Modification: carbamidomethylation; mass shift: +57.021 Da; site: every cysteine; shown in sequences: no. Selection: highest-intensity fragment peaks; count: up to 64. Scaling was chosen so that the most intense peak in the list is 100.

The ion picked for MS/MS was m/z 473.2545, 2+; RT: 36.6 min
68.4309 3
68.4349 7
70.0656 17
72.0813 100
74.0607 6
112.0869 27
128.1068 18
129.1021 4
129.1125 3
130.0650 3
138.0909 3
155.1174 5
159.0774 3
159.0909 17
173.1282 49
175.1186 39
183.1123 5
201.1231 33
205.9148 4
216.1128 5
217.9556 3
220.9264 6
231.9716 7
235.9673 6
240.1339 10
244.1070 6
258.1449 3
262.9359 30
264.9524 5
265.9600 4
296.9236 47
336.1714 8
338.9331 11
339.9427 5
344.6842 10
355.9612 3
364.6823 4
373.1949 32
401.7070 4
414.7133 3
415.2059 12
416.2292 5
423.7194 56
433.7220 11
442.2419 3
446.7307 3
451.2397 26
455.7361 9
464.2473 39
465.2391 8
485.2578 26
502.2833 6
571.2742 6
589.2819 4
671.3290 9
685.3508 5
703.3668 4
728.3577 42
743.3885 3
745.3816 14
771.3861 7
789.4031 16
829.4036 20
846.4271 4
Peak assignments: {"y1 +R": 175.1186, "y4 +GNR": 502.2833, "y5(2+) +W": 344.6842, "y6 +G": 745.3816, "y6(2+)": 373.1949, "y7 +T": 846.4271, "y7(2+)": 423.7194, "b2 +VT": 201.1231, "b3 +G": 258.1449, "b7": 771.3861, "y4-NH3": 485.2578, "y5-NH3": 671.3290, "y5-NH3(2+)": 336.1714, "y6-NH3": 728.3577, "y6-NH3(2+)": 364.6823, "y7-NH3": 829.4036, "y7-H2O(2+)": 414.7133, "y7-NH3(2+)": 415.2059, "b2-H2O": 183.1123, "b3-H2O": 240.1339, "a2": 173.1282, "a7": 743.3885, "precursor-H2O(2+)": 464.2473, "int TG": 159.0774, "int GW-CO": 216.1128, "int GW": 244.1070, "imm V": 72.0813, "imm T": 74.0607, "imm R-NH3": 112.0869, "imm R": 129.1125, "imm W": 159.0909}
Putative peptide: VTGWGNRR (near certain)
PTMs: none
Mass error: +0.4 ppm
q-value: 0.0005
Source protein: Prothrombin (F2, P00735)
Position in protein: 504-511
Protein's organism: Bos taurus
Precursor neutral mass: 944.494 Da
Order taken from the database: G5-R7

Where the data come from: Organisms in this study: Homo sapiens and Mus musculus. The peptides result from digestion with trypsin. The peptides were measured on Q Exactive.